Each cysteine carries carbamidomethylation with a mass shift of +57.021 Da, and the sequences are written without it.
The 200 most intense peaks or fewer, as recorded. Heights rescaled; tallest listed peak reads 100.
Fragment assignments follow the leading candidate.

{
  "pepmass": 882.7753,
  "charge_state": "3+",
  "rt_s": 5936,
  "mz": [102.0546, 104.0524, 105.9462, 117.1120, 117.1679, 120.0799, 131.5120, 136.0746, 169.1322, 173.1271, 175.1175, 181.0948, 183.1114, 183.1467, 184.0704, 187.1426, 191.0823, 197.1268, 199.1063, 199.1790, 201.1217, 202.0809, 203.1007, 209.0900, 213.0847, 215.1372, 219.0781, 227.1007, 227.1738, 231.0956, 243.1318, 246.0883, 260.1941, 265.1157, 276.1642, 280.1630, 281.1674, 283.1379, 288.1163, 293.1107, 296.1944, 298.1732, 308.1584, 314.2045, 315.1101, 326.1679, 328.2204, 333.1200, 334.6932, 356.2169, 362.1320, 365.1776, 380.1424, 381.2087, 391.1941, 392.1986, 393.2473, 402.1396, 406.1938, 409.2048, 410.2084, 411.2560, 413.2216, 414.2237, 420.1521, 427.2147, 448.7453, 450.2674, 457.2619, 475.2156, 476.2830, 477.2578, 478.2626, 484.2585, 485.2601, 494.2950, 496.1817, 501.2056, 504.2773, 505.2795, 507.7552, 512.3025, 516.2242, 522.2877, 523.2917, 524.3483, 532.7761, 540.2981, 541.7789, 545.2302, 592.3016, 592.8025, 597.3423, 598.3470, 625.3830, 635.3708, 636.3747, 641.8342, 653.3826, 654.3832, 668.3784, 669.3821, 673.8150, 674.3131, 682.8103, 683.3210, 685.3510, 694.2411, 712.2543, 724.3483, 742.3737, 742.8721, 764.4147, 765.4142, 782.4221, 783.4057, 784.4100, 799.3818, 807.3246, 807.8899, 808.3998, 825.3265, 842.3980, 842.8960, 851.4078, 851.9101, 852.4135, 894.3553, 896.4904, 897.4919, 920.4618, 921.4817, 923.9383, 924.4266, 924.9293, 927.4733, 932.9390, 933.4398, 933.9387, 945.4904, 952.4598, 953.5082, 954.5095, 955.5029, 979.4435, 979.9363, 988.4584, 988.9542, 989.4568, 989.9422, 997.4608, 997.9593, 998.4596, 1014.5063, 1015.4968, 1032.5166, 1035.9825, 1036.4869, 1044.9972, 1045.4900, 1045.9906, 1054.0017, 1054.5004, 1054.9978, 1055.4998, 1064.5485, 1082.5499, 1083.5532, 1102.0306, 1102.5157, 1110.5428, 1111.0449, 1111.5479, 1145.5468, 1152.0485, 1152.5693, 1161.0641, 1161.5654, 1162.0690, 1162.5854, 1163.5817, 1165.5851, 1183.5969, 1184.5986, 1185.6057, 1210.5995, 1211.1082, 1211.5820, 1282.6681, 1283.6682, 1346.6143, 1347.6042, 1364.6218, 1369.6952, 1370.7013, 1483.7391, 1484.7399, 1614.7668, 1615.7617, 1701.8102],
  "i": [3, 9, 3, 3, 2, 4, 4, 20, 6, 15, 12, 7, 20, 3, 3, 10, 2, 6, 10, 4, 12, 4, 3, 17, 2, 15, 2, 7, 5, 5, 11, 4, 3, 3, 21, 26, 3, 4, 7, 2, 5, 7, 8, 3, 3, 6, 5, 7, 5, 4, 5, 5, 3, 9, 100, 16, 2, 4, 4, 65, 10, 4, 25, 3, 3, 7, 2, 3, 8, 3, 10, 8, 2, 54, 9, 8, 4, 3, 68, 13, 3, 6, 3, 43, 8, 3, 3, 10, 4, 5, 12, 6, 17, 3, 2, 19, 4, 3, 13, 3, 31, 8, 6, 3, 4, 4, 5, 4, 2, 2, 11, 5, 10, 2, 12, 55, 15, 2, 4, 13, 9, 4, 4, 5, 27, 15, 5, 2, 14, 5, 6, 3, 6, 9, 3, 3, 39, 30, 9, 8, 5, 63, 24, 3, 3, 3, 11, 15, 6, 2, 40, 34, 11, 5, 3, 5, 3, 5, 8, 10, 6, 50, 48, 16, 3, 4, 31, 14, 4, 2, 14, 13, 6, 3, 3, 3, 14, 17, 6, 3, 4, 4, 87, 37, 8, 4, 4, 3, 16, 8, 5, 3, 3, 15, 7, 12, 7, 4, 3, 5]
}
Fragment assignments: y11 (1183.5969), b4-H2O (409.2048), y9 (953.5082), y7 (783.4057), y4 (484.2585), y19^2 (1054.0017), y19^2 isotope (1054.5004), b5-H2O (522.2877), y18^2 (997.4608), y17^2 (932.9390), y11 isotope (1184.5986), y18^2 isotope (997.9593), y10 (1082.5499), y6 (668.3784), y17^2 isotope (933.4398), y16^2 (851.4078), y3 (413.2216), y9 isotope (954.5095), y2 (276.1642), int. VT-H2O (183.1114), imm Y (136.0746), b6-H2O (635.3708), b2-H2O (209.0900), y21^2 isotope (1161.5654), y5 (597.3423), y19^2 2nd isotope (1054.9978), y12 (1282.6681), int. TL (215.1372), y16^2 isotope (851.9101), y18-NH3^2 (988.9542), y13 (1369.6952), int. VT-CO (173.1271), y7 isotope (784.4100), y21^2 (1161.0641), y8 (896.4904), y10 isotope (1083.5532), y20^2 (1110.5428), y15^2 (807.8899), b6 (653.3826), y20^2 isotope (1111.0449), y11^2 (592.3016), y1 (175.1175), int. VT (201.1217), y14 (1483.7391), b7 (782.4221), y14^2 (742.3737), y18-H2O^2 (988.4584), y18^2 2nd isotope (998.4596), int. LE (243.1318), int. TL-CO (187.1426), b7-H2O (764.4147), a2 (199.1063), b5 (540.2981), y19-H2O^2 isotope (1045.4900), b4-H2O isotope (410.2084), y17-NH3^2 (924.4266), y17^2 2nd isotope (933.9387), imm M (104.0524), y4 isotope (485.2601), y12 isotope (1283.6682), y9^2 (477.2578), y6 isotope (669.3821), b8 (945.4904), b5-H2O isotope (523.2917), b3-H2O (308.1584), int. TLLE (457.2619), y11 2nd isotope (1185.6057), y19-H2O^2 (1044.9972), y13 isotope (1370.7013), b4 (427.2147), int. SMN (333.1200), b2 (227.1007), y14 isotope (1484.7399), a3 (298.1732), int. TEG (288.1163), y18-NH3^2 isotope (989.4568), y19-H2O^2 2nd isotope (1045.9906), int. PV-CO (169.1322), int. PV (197.1268), y17-H2O^2 (923.9383), b3 (326.1679), y11^2 isotope (592.8025), y21^2 2nd isotope (1162.0690), y20^2 2nd isotope (1111.5479), a5 (512.3025), b9-H2O (1014.5063), int. TLL (328.2204), y14^2 isotope (742.8721), b9 (1032.5166), int. EYS-H2O (362.1320), y8 isotope (897.4919), b12-H2O (1346.6143), y16 (1701.8102), y16^2 2nd isotope (852.4135), int. VTL-H2O (296.1944), y16-NH3^2 (842.8960), int. LL (227.1738), int. TE (231.0956), y6^2 (334.6932), y13^2 (685.3510), int. YSMN (496.1817), b6-H2O isotope (636.3747), int. MN (246.0883), y10^2 (541.7789), y20-NH3^2 (1102.0306), y10-H2O (1064.5485), int. LEY (406.1938), int. NS (202.0809), y22^2 isotope (1211.1082), int. LL-CO (199.1790), int. LLE (356.2169), y22^2 (1210.5995), int. PVTL (411.2560), y16-H2O^2 (842.3980), y15 (1614.7668), y11-H2O (1165.5851), y17-NH3^2 isotope (924.9293), int. SMNS (420.1521), b12 (1364.6218), b10-H2O (1145.5468), y15 isotope (1615.7617), y10-H2O^2 (532.7761), y3 isotope (414.2237), y5 isotope (598.3470), int. EYS (380.1424), y12^2 (641.8342), b8-H2O (927.4733), int. EY-CO (265.1157), int. VTL (314.2045), b6 isotope (654.3832), int. NS-H2O (184.0704), int. TE-CO (203.1007), int. SMN-H2O (315.1101), y19^2 3rd isotope (1055.4998), a1 (102.0546), int. EY (293.1107), a6 (625.3830), y8^2 (448.7453), y15-NH3^2 (799.3818), int. SM (219.0781), b7-H2O isotope (765.4142), int. TE-H2O (213.0847), int. SM-CO (191.0823)
Sequence: EPVTLLEYSMNSVTEGIDAIAHTR - 99%
Mods: none
Elemental formula: C114H184N30O40S
Intensity explained: 80%
Backbone bonds with an ion: 22 of 23
Protein: 2-isopropylmalate synthase (AXG93_1200s1730, A0A176WL07)
Position in protein: 550-573
Protein's organism: Marchantia polymorpha
Residues whose order the peaks leave open: E1-P2

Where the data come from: The sample under study is from Marchantia polymorpha. The protease used was trypsin. Spectra from Q Exactive Plus, fragmentation method HCD.